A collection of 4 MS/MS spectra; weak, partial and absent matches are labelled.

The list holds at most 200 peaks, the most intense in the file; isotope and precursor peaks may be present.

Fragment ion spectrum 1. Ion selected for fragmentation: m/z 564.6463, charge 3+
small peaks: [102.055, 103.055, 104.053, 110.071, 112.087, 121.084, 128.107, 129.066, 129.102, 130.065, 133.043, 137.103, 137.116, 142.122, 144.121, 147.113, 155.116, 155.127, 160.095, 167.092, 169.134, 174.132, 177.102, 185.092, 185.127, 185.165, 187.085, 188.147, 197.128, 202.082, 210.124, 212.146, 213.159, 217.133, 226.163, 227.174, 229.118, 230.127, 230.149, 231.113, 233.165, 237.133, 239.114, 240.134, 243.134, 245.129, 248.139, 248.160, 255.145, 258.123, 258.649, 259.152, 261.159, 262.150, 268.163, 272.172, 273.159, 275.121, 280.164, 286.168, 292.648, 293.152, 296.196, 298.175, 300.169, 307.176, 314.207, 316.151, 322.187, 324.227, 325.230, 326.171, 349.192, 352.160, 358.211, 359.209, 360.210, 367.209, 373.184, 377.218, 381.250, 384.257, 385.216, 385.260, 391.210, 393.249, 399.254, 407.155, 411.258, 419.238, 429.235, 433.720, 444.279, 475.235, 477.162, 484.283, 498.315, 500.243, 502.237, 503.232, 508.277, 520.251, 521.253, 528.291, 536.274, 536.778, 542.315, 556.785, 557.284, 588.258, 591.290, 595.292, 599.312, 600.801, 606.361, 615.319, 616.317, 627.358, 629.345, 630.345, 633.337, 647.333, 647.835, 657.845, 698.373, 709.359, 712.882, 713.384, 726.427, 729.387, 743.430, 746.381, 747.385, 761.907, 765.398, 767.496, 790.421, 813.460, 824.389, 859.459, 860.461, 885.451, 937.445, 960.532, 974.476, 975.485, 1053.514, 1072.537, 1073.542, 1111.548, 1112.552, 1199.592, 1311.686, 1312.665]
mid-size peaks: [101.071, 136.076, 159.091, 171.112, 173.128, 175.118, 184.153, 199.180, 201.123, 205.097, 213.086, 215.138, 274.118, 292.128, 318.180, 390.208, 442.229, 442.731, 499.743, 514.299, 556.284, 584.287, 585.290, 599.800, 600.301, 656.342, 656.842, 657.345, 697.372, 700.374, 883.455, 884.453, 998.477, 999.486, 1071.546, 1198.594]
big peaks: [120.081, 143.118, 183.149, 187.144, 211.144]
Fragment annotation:
| m/z | ion |
|---|---|
| 175.12 | y1+ +R |
| 262.15 | y2+ +S |
| 390.21 | y3+ +Q |
| 584.29 | y4+ +H(+57.02) |
| 292.65 | y4++ |
| 697.37 | y5+ +L |
| 349.19 | y5++ |
| 883.46 | y6+ +W |
| 442.23 | y6++ |
| 998.48 | y7+ +D |
| 499.74 | y7++ |
| 556.28 | y8++ +L |
| 1198.59 | y9+ +S |
| 599.80 | y9++ |
| 1311.69 | y10+ +L |
| 656.34 | y10++ |
| 712.88 | y11++ +I |
| 171.11 | b2+ +GI |
| 268.16 | b3+ +P |
| 381.25 | b4+ +I |
| 373.18 | y3-NH3+ |
| 433.72 | y6-NH3++ |
| 591.29 | y9-NH3++ |
| 647.33 | y10-H2O++ |
| 647.84 | y10-NH3++ |
| 143.12 | a2+ |
| 296.20 | internal ILS-H2O |
| 314.21 | internal ILS |
| 316.15 | internal SLD |
| 324.23 | internal IPI |
| 411.26 | internal PILS |
| 429.24 | internal LSLD |
| 101.07 | immonium Q |
| 110.07 | immonium H |
| 112.09 | immonium R-NH3 |
| 159.09 | immonium W |
| 144.12 | a2+ iso1 |
| 160.10 | immonium W iso1 |
| 293.15 | y4++ iso1 |
| 325.23 | internal IPI iso1 |
| 391.21 | y3+ iso1 |
| 442.73 | y6++ iso1 |
| 500.24 | y7++ iso1 |
| 556.79 | y8++ iso1 |
| 557.28 | y8++ iso2 |
| 585.29 | y4+ iso1 |
| 600.30 | y9++ iso1 |
| 600.80 | y9++ iso2 |
| 656.84 | y10++ iso1 |
| 657.35 | y10++ iso2 |
| 657.85 | y10++ iso3 |
| 698.37 | y5+ iso1 |
| 713.38 | y11++ iso1 |
| 884.45 | y6+ iso1 |
| 885.45 | y6+ iso2 |
| 999.49 | y7+ iso1 |
| 1199.59 | y9+ iso1 |
Top candidate: GIPILSLDWLH(+57.02)QSR
P(correct): 0.90
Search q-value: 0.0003
From protein: Mediator of DNA damage checkpoint protein 1 (MDC1, Q14676)
Precursor neutral mass: 1690.917 Da

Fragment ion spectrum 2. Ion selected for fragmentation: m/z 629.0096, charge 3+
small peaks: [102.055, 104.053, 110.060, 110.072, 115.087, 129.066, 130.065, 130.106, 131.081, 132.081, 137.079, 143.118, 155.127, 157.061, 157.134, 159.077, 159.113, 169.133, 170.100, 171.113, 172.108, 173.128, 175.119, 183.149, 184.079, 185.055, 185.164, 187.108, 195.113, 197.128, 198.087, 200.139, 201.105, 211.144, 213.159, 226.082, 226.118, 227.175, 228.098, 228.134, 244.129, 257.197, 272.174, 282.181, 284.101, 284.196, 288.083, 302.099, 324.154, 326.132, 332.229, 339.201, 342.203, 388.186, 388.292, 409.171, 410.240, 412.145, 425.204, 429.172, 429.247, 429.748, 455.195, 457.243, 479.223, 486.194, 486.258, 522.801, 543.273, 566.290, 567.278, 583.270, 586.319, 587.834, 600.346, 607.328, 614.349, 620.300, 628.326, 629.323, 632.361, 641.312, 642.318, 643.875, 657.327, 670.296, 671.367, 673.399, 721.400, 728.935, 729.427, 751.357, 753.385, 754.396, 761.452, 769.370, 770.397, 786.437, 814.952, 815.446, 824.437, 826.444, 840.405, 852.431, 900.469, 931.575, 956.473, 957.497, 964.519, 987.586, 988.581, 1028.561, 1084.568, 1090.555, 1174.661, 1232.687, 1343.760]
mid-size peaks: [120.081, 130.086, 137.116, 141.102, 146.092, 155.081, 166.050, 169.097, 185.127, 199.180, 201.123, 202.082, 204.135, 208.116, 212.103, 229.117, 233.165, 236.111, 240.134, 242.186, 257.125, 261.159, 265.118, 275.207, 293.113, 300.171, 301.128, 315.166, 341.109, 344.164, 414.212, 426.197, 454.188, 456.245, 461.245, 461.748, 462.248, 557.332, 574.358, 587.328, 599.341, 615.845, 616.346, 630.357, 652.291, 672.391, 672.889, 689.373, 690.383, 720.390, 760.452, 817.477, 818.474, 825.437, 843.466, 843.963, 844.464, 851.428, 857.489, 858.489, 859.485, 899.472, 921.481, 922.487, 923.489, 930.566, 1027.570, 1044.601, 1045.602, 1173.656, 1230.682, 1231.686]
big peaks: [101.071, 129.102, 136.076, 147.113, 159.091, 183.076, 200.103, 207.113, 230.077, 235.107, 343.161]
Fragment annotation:
| m/z | ion |
|---|---|
| 147.11 | y1+ +K |
| 275.21 | y2+ +K |
| 388.29 | y3+ +L |
| 574.36 | y4+ +E(+57.02) |
| 817.48 | y6+ +KD |
| 930.57 | y7+ +I |
| 1044.60 | y8+ +N |
| 522.80 | y8++ |
| 1230.68 | y9+ +W |
| 615.85 | y9++ |
| 1343.76 | y10+ +I |
| 672.39 | y10++ |
| 728.94 | y11++ +L |
| 786.44 | y12++ +D |
| 843.47 | y13++ +N |
| 200.10 | b2+ +AQ |
| 429.17 | b4+ +ND |
| 129.10 | y1-H2O+ |
| 130.09 | y1-NH3+ |
| 257.20 | y2-H2O+ |
| 557.33 | y4-NH3+ |
| 671.37 | y5-H2O+ |
| 1027.57 | y8-NH3+ |
| 607.33 | y9-NH3++ |
| 183.08 | b2-NH3+ |
| 412.15 | b4-NH3+ |
| 172.11 | a2+ |
| 342.20 | internal DLI |
| 343.16 | internal NDL |
| 414.21 | internal IWN |
| 456.25 | internal NDLI |
| 543.27 | internal IKDE(+57.02) |
| 101.07 | immonium Q |
| 159.09 | immonium W |
| 130.11 | y1-H2O+ iso1 |
| 184.08 | b2-NH3+ iso1 |
| 201.11 | b2+ iso1 |
| 344.16 | internal NDL iso1 |
| 616.35 | y9++ iso1 |
| 672.89 | y10++ iso1 |
| 818.47 | y6+ iso1 |
| 843.96 | y13++ iso1 |
| 844.46 | y13++ iso2 |
| 931.58 | y7+ iso1 |
| 1045.60 | y8+ iso1 |
| 1231.69 | y9+ iso1 |
| 1232.69 | y9+ iso2 |
Top candidate: AQNDLIWNIKDE(+57.02)LKK
P(correct): 0.50
Other possibilities: AQNDLIWNIK(+57.02)DELKK (confidence 0.20)
Precursor neutral mass: 1884.007 Da

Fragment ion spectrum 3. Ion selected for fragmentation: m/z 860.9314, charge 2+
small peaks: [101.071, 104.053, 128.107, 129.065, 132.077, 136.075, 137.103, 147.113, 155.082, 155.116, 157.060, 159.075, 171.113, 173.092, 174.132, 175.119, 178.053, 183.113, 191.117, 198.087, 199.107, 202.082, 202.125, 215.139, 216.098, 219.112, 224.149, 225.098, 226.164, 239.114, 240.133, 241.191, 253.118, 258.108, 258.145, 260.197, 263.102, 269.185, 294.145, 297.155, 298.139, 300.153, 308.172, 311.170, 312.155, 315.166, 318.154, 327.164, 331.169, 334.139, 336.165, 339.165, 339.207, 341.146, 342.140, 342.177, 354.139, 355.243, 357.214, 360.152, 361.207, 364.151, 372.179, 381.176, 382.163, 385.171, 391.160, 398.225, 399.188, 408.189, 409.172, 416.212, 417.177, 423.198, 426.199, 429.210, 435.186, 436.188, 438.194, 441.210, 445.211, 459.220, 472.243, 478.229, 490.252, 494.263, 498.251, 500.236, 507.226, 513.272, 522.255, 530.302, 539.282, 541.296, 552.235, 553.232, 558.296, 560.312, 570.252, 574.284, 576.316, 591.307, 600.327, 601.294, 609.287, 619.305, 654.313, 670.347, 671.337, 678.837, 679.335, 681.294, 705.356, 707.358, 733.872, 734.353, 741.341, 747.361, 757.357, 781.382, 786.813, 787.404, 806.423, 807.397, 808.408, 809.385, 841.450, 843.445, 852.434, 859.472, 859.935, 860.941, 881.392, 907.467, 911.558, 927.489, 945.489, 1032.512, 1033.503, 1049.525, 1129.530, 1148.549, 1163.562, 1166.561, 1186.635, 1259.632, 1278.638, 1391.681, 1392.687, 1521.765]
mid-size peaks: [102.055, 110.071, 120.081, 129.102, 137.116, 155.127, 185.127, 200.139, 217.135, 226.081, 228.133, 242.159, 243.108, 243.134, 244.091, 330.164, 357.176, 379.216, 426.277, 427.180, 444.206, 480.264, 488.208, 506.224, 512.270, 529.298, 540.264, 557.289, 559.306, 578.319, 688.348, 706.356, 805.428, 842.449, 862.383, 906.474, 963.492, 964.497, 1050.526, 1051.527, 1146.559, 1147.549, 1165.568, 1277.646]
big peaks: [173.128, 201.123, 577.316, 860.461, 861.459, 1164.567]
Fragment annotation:
| m/z | ion |
|---|---|
| 155.13 | y1+ +K(+8.01) |
| 242.16 | y2+ +S |
| 379.22 | y3+ +H |
| 480.26 | y4+ +T |
| 577.32 | y5+ +P |
| 706.36 | y6+ +E |
| 805.43 | y7+ +V |
| 906.47 | y8+ +T |
| 963.49 | y9+ +G |
| 1050.53 | y10+ +S |
| 1164.57 | y11+ +N |
| 1277.65 | y12+ +L |
| 1391.68 | y13+ +N |
| 201.12 | b2+ +SL |
| 330.16 | b3+ +E |
| 444.21 | b4+ +N |
| 557.29 | b5+ +L |
| 671.34 | b6+ +N |
| 137.12 | y1-H2O+ |
| 224.15 | y2-H2O+ |
| 361.21 | y3-H2O+ |
| 559.31 | y5-H2O+ |
| 688.35 | y6-H2O+ |
| 945.49 | y9-H2O+ |
| 1032.51 | y10-H2O+ |
| 1033.50 | y10-NH3+ |
| 1146.56 | y11-H2O+ |
| 1147.55 | y11-NH3+ |
| 1259.63 | y12-H2O+ |
| 183.11 | b2-H2O+ |
| 312.16 | b3-H2O+ |
| 426.20 | b4-H2O+ |
| 427.18 | b4-NH3+ |
| 539.28 | b5-H2O+ |
| 540.26 | b5-NH3+ |
| 654.31 | b6-NH3+ |
| 741.34 | b7-NH3+ |
| 173.13 | a2+ |
| 416.21 | a4+ |
| 529.30 | a5+ |
| 159.08 | internal GT |
| 171.11 | internal PT-CO |
| 199.11 | internal PT |
| 200.14 | internal NL-CO |
| 202.08 | internal NS |
| 215.14 | internal LE-CO |
| 216.10 | internal EN-CO |
| 225.10 | internal HS |
| 226.08 | internal EN-H2O |
| 228.13 | internal NL |
| 239.11 | internal TH |
| 240.13 | internal GTV-H2O |
| 243.13 | internal LE |
| 244.09 | internal EN |
| 258.15 | internal GTV |
| 297.16 | internal LNS-H2O |
| 315.17 | internal LNS |
| 318.15 | internal PTH-H2O |
| 336.17 | internal PTH |
| 339.17 | internal LEN-H2O |
| 342.18 | internal NLN |
| 357.18 | internal LEN |
| 360.15 | internal NSGT |
| 423.20 | internal PTHS |
| 429.21 | internal NLNS |
| 102.06 | immonium E |
| 110.07 | immonium H |
| 174.13 | a2+ iso1 |
| 202.13 | b2+ iso1 |
| 331.17 | b3+ iso1 |
| 445.21 | b4+ iso1 |
| 530.30 | a5+ iso1 |
| 558.30 | b5+ iso1 |
| 560.31 | y5-H2O+ iso1 |
| 578.32 | y5+ iso1 |
| 707.36 | y6+ iso1 |
| 964.50 | y9+ iso1 |
| 1051.53 | y10+ iso1 |
| 1148.55 | y11-NH3+ iso1 |
| 1165.57 | y11+ iso1 |
| 1392.69 | y13+ iso1 |
Top candidate: SLENLNSGTVEPTHSK(+8.01)
P(correct): 0.99
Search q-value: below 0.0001
From protein: Bifunctional 3'-5' exonuclease/ATP-dependent helicase WRN (WRN, Q14191)
Precursor neutral mass: 1719.848 Da

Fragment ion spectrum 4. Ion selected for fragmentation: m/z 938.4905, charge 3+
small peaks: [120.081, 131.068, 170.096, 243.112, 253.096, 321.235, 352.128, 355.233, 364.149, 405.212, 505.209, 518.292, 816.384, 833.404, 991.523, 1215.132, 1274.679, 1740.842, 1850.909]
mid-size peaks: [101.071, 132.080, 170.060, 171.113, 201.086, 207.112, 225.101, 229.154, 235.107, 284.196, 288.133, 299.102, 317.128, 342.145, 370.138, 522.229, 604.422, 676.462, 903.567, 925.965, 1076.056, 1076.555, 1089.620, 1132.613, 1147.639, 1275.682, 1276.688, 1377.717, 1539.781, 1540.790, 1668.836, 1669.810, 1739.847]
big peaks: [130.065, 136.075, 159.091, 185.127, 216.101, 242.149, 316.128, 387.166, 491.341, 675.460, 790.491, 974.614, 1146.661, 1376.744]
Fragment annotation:
| m/z | ion |
|---|---|
| 185.13 | y1+ +R(+10.01) |
| 321.24 | y2+ +K(+8.01) |
| 491.34 | y4+ +GL |
| 604.42 | y5+ +L |
| 675.46 | y6+ +A |
| 790.49 | y7+ +D |
| 903.57 | y8+ +L |
| 974.61 | y9+ +A |
| 1089.62 | y10+ +D |
| 1146.66 | y11+ +G |
| 1275.68 | y12+ +E |
| 1376.74 | y13+ +T |
| 1539.78 | y14+ +Y |
| 1668.84 | y15+ +E |
| 1076.06 | y20++ |
| 1132.61 | y21++ +L |
| 316.13 | b2+ +WE |
| 387.17 | b3+ +A |
| 833.40 | b7+ |
| 1850.91 | y17-NH3+ |
| 925.97 | y17-NH3++ |
| 288.13 | a2+ |
| 171.11 | internal LG |
| 201.09 | internal EA |
| 207.11 | internal AY-CO |
| 235.11 | internal AY |
| 242.15 | internal LQ |
| 284.20 | internal LGL |
| 355.23 | internal LLQ |
| 364.15 | internal EAY |
| 405.21 | internal AYLG |
| 101.07 | immonium Q |
| 136.08 | immonium Y |
| 159.09 | immonium W |
| 317.13 | b2+ iso1 |
| 676.46 | y6+ iso1 |
| 1076.56 | y20++ iso1 |
| 1276.69 | y12+ iso1 |
| 1540.79 | y14+ iso1 |
Top candidate: WEAYLGLLQAEYTEGDALDALGLK(+8.01)R(+10.01)
P(correct): 0.99
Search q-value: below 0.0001
From protein: DNA-directed RNA polymerases I, II, and III subunit RPABC5 (POLR2L, P62875)
Precursor neutral mass: 2812.450 Da

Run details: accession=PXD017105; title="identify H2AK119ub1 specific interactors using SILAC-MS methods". The biological material was derived from Homo sapiens. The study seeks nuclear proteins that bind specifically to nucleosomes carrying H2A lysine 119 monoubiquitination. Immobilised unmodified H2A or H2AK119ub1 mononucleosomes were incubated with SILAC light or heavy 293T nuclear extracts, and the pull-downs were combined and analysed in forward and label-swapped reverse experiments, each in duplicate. Experimental condition: strain: HEK293T; material: nuclear extract pull-down; extract: mononucleosome pull-down, in-gel digest; bait: H2AK119ub1 mononucleosome and unmodified H2A mononucleosome mixed. Enzymatic digestion was performed using trypsin. MS2 spectra: HCD, acquired on Q Exactive.